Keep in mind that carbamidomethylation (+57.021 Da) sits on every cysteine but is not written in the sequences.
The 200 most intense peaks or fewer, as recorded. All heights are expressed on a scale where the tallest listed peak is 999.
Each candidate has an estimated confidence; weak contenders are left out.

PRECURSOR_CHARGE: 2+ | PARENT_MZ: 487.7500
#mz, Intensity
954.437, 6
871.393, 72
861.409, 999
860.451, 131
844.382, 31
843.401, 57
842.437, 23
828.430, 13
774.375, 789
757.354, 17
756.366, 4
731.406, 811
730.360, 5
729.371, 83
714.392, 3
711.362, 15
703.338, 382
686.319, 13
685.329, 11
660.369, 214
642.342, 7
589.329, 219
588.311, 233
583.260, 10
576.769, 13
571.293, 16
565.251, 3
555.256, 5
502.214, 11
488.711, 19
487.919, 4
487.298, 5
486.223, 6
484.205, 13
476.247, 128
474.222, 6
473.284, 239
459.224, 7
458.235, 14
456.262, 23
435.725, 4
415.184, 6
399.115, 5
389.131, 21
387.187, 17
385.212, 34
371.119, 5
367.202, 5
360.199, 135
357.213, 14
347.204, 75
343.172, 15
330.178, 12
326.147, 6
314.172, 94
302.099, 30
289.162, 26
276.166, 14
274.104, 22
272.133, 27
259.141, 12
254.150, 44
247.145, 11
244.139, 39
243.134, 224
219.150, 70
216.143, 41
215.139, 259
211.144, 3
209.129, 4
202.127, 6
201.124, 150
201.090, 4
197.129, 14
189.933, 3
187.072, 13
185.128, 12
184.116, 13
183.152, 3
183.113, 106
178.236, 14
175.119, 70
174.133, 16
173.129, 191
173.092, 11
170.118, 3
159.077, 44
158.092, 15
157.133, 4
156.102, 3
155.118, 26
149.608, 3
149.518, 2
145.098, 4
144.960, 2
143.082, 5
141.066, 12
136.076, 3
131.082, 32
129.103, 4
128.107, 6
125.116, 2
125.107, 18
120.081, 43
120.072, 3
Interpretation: LSADDLANR
Estimated probability: 99%
PTMs: none
Molecular formula: C39H67N13O16
Calculated monoisotopic mass: 973.4829 Da
Share of listed intensity explained: 57%
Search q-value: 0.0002
Taxon: Trichoplusia ni
Ions assigned:
131.082,internal SA-CO
141.066,internal SA-H2O
157.133,internal LA-CO
158.092,y1-NH3+
159.077,internal SA
173.129,a2+
174.133,a2+ isotope
175.119,y1+
183.113,b2-H2O+
184.116,b2-H2O+ isotope
185.128,internal LA
187.072,internal AD
201.124,b2+
202.127,b2+ isotope
254.150,b3-H2O+
272.133,y2-NH3+
274.104,internal SAD
289.162,y2+
302.099,internal ADD
343.172,y3-NH3+
360.199,y3+
387.187,b4+
389.131,internal SADD
415.184,internal ADDL
456.262,y4-NH3+
473.284,y4+
474.222,a5+
484.205,b5-H2O+
502.214,b5+
588.311,y5+
685.329,y6-H2O+
703.338,y6+
756.366,y7-H2O+
757.354,y7-NH3+
774.375,y7+
843.401,y8-H2O+
844.382,y8-NH3+
861.409,y8+

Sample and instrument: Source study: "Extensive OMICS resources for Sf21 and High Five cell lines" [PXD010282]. Organisms in this study: Spodoptera frugiperda and Trichoplusia ni. Sample details: strain: High Five; material: cells; extract: tryptic peptides, high pH reversed-phase prefractionated; method: MaxQuant Andromeda peak list, HCD FTMS. enzyme=trypsin. The software merged each recognised isotope cluster into one peak at charge 1.